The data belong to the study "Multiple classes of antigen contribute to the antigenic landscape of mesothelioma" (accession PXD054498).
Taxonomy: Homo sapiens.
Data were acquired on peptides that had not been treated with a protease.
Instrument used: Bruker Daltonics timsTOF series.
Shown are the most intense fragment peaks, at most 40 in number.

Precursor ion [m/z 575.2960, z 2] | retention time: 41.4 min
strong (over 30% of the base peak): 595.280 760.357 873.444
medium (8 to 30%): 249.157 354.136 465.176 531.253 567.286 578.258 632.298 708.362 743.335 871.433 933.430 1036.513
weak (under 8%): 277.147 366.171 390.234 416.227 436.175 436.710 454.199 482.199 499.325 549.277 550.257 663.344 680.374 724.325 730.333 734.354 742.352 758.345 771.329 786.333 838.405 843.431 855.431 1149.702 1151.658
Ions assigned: a2 (249.16); b2 (277.15); internal-TDH (354.14); internal-DHL (366.17); b3 (390.23); y3 (416.23); internal-QTDH (482.20); y4 (531.25); y5 (632.30); b6 (734.35); y6-H2O (742.35); y6-NH3 (743.34); y6 (760.36); a7 (843.43); y7-H2O (855.43); b7 (871.43); y7 (873.44); y8 (1036.51)
Putative peptide: LYIQTDHLF, probability 0.99
Modified residues: none | Formula: C55H80N12O15 | Precursor error: -8.0 ppm | Bonds covered: 7 of 8 | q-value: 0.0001 | Source protein: Disintegrin and metalloproteinase domain-containing protein 10 (ADAM10, O14672) | Taxon: Homo sapiens | Observed mass: 1148.577 Da | Order taken from the database: L8-F9